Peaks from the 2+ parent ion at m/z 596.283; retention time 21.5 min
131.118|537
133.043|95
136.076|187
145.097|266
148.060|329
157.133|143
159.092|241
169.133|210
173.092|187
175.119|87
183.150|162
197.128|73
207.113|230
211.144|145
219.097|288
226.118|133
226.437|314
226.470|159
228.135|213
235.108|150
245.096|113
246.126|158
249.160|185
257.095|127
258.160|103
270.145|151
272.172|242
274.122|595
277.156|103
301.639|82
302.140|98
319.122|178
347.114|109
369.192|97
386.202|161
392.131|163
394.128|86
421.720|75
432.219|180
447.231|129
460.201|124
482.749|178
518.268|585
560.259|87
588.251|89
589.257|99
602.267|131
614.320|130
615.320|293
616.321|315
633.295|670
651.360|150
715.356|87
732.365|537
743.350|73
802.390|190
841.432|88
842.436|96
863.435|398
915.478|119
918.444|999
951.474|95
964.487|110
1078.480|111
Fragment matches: 175.12 is y1 +R, 447.23 is y4 +GTN, 518.27 is y5 +A, 633.30 is y6 +D, 732.37 is y7 +V, 918.44 is y8 +W, 1078.48 is y9 +C[Carbamidomethyl], 274.12 is b2 +LC[Carbamidomethyl], 460.20 is b3 +W, 246.13 is a2, 133.04 is imm(C(cam)), 159.09 is imm(W)
Rank 1: LC[Carbamidomethyl]WVDAGTNR [secure]
Theoretical neutral mass: 1190.5502 Da; Share of listed intensity explained: 33%; Bond coverage: 7 of 9; Protein match: Nidogen-1 (NID1, P14543); Residues: 1123-1132; Specificity: one end was not made by the enzyme; Residues whose order the peaks leave open: G7-N9

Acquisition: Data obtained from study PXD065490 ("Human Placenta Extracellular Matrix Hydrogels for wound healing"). The sample derives from Homo sapiens. Cleavage enzyme: trypsin. The experiment used Orbitrap Exploris 480 as its mass spectrometer.